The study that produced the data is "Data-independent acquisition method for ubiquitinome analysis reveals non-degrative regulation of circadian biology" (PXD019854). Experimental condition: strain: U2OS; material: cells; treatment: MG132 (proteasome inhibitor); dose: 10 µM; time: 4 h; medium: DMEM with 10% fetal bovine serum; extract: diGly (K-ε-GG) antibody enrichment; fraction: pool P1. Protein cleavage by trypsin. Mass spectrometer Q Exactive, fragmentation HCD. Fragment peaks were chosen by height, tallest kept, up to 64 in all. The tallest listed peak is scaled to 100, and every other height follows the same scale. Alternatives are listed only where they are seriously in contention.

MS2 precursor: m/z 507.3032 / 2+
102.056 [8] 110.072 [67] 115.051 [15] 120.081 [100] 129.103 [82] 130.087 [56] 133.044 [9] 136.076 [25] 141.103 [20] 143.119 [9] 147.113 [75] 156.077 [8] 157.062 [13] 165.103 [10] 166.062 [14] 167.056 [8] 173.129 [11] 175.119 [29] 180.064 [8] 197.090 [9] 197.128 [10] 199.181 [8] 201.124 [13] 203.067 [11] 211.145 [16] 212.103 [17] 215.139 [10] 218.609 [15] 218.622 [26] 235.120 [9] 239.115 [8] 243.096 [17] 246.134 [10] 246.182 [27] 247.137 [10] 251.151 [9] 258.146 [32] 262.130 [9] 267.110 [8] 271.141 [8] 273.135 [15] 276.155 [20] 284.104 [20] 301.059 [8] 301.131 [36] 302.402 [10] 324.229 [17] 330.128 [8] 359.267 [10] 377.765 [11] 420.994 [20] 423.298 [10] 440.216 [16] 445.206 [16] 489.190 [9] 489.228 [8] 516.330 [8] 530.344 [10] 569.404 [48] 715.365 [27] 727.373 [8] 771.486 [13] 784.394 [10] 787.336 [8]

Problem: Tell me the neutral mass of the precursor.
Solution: 1012.592 Da, obtained as 2 × (m/z − 1.00728).

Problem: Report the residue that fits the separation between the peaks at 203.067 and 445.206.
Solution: The residue matching the gap of 242.139 is lysine (K) with a diglycine remnant of ubiquitin, residue mass 242.138.

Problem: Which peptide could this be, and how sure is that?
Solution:
1. SDK(gg)PLLVK - confident, 98%

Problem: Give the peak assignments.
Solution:
129.10: y1-H2O
130.09: y1-NH3
147.11: y1
203.07: b2
246.18: y2
359.27: y3
445.21: b3
569.40: y5

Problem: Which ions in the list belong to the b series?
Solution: b2 and b3.

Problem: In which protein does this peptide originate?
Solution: Nucleolar protein 10 (NOL10, Q9BSC4), residues 260 to 267.